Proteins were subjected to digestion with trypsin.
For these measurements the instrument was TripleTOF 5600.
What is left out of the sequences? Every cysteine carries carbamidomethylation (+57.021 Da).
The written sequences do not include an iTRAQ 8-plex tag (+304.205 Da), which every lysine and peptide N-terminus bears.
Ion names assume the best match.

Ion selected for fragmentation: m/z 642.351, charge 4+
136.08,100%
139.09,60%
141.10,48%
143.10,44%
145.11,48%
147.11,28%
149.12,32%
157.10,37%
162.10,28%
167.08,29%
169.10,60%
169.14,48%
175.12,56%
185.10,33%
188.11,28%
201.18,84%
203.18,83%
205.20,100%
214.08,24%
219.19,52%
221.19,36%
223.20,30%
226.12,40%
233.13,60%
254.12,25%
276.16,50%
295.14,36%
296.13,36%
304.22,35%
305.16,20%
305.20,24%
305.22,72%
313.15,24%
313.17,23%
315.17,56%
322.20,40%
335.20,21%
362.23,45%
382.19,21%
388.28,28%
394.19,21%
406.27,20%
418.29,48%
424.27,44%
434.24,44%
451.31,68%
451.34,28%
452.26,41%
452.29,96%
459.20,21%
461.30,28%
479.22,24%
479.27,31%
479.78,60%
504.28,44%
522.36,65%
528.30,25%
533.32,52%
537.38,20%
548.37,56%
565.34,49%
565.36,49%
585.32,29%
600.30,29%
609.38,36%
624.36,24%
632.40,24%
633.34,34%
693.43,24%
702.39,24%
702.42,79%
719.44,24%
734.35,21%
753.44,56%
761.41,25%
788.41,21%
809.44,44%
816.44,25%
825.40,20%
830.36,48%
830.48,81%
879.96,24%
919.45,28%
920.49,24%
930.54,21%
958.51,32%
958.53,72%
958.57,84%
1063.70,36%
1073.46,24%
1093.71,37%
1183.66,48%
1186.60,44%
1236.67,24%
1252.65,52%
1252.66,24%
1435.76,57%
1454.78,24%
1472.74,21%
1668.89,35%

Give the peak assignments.
451.31  y_1
522.36  y_2
609.38  y_3
305.20  y_3++
753.44  y_5
565.36  b_2
702.42  b_3
830.48  b_4
958.53  b_5
479.78  b_5++
528.30  b_6++
1183.66  b_7
1454.78  b_10
1252.66  b_8-H2O
930.54  a_5
136.08  imm(Y)

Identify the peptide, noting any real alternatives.
FIHQQPQSPSPVYGSSAK
Confidence in the match: 0.99
Could also be: -

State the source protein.
Paxillin (PXN, A0ABI7ZX44), residues 76 to 93.

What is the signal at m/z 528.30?
m/z 528.30 is identified as b_6++, representing the first 6 residues (FIHQQP), charge 2+.